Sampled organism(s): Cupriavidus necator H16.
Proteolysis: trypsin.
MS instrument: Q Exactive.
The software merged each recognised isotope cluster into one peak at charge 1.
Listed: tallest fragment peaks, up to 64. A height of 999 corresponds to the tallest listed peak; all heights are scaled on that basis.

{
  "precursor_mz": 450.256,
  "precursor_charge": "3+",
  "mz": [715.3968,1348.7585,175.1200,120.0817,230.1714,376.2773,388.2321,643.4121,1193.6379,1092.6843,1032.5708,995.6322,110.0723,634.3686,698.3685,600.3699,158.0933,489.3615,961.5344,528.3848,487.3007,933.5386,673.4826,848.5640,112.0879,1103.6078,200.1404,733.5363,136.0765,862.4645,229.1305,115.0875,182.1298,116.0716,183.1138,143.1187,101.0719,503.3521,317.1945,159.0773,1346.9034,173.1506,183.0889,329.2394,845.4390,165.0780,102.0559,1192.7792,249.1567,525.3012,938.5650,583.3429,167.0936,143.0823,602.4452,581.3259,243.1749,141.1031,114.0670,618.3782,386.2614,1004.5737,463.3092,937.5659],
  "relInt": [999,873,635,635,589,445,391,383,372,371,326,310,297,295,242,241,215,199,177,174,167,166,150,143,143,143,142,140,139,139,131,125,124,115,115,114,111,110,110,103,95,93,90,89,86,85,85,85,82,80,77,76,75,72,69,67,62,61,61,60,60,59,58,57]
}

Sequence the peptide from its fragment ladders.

The 3+ precursor ion, m/z 450.256, has neutral mass 1347.746 Da.

y series, C-terminal end first, starting from the mass of water plus a proton (19.018):
y1 175.1200: +156.1022 = R
y3 317.1945: +142.0745 = perhaps A + A
y4 388.2321: +71.0376 = A
y5 487.3007: +99.0686 = V
y6 634.3686: +147.0679 = F
Spacing between the final y ion and MH+: 714.38 = an unassigned stretch

b-ion series, N-terminus onward, starting at 1.007 (a proton):
b1 329.2394: +328.2321 = V with the terminal +229.16
b3 600.3699: +271.1305 = possibly D + R (order not shown)
b4 715.3968: +115.0269 = D
b5 862.4645: +147.0677 = F
b6 961.5344: +99.0699 = V
b7 1032.5708: +71.0364 = A
b8 1103.6078: +71.0370 = A
From the final b ion to the whole peptide (MH+ minus water): 227.14 = possibly A + R, or L/I + N, or Q + V (order not shown)

Joining the ladders at b 1103.6078 and y 175.1200: 71.03 = A

Result: [TMT6plex]-V<271.1305>DFVAAAR, incomplete where a mass is shown.

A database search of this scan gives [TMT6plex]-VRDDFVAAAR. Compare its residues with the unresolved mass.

RD accounts for the 271.1305 gap (calc. 271.128).
Whole peptide: calculated 1347.746 Da, measured 1347.746.

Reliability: confident
Peak labels:
m/z 112.0879: immonium R-NH3
m/z 115.0875: int. AA-CO
m/z 120.0817: immonium F
m/z 143.0823: int. AA
m/z 158.0933: y1-NH3
m/z 175.1200: y1
m/z 229.1305: y2-NH3
m/z 230.1714: whole tag
m/z 243.1749: b2^2
m/z 317.1945: y3
m/z 329.2394: b1
m/z 388.2321: y4
m/z 487.3007: y5
m/z 583.3429: b3-NH3
m/z 600.3699: b3
m/z 634.3686: y6
m/z 698.3685: b4-NH3
m/z 715.3968: b4
m/z 845.4390: b5-NH3
m/z 862.4645: b5
m/z 933.5386: a6
m/z 961.5344: b6
m/z 1004.5737: a7
m/z 1032.5708: b7
m/z 1103.6078: b8
m/z 1348.7585: precursor